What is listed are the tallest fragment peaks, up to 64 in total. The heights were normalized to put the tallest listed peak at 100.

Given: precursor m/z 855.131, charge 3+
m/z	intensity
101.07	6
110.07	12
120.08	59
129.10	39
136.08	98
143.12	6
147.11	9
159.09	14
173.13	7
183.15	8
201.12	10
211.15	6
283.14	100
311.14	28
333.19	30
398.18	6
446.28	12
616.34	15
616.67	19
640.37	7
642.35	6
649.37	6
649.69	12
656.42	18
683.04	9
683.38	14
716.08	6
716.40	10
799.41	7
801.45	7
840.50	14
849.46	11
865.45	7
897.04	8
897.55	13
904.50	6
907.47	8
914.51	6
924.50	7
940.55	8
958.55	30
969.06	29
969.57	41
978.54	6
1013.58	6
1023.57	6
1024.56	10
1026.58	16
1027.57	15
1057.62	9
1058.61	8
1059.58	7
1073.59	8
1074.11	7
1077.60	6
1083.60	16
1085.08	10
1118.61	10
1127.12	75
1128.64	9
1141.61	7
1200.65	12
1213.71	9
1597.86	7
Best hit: YFSNDGSIEIVRAEVLNPLLWK
P(correct): 0.90
Molecular formula: C119H183N29O34
Matched intensity: 68%
Backbone bonds with an ion: 12 of 21
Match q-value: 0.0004
Protein match: S-adenosylmethionine:tRNA ribosyltransferase-isomerase (queA, B2UQ15)
Residues: 72-93
Species: Akkermansia muciniphila
Neutral mass: 2562.371 Da
Peak labels:
101.07	6	?
110.07	12	?
120.08	59	immonium F
129.10	39	y(1)-H2O+
136.08	98	immonium Y
143.12	6	?
147.11	9	y(1)+
159.09	14	immonium W
173.13	7	int(SI-CO)
183.15	8	int(PL-CO)
201.12	10	int(SI)
211.15	6	int(PL)
283.14	100	a(2)+
311.14	28	b(2)+
333.19	30	y(2)+
398.18	6	b(3)+
446.28	12	y(3)+
616.34	15	?
616.67	19	?
640.37	7	?
642.35	6	?
649.37	6	?
649.69	12	?
656.42	18	y(5)+
683.04	9	?
683.38	14	?
716.08	6	?
716.40	10	?
799.41	7	?
801.45	7	?
840.50	14	y(14)++
849.46	11	prec-NH3+++
865.45	7	?
897.04	8	y(15)++
897.55	13	y(15)++ isotope
904.50	6	?
907.47	8	?
914.51	6	?
924.50	7	?
940.55	8	y(16)++
958.55	30	?
969.06	29	y(17)++
969.57	41	y(17)++ isotope
978.54	6	?
1013.58	6	?
1023.57	6	?
1024.56	10	?
1026.58	16	y(18)++
1027.57	15	?
1057.62	9	?
1058.61	8	?
1059.58	7	?
1073.59	8	?
1074.11	7	?
1077.60	6	?
1083.60	16	y(19)++
1085.08	10	?
1118.61	10	y(20)-NH3++
1127.12	75	y(20)++
1128.64	9	?
1141.61	7	?
1200.65	12	y(21)++
1213.71	9	?
1597.86	7	?

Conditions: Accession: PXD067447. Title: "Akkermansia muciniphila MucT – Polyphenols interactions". Sample source (organism): Akkermansia muciniphila ATCC BAA-835. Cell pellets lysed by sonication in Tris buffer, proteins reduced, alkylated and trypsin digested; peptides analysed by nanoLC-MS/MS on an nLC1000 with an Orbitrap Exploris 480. Sample conditions: strain: MucT (ATCC BAA-835); material: cells; medium: basal medium; treatment: vehicle control; time: 12 h. Digestion enzyme: trypsin. Data were collected with HCD fragmentation on Orbitrap Exploris 480.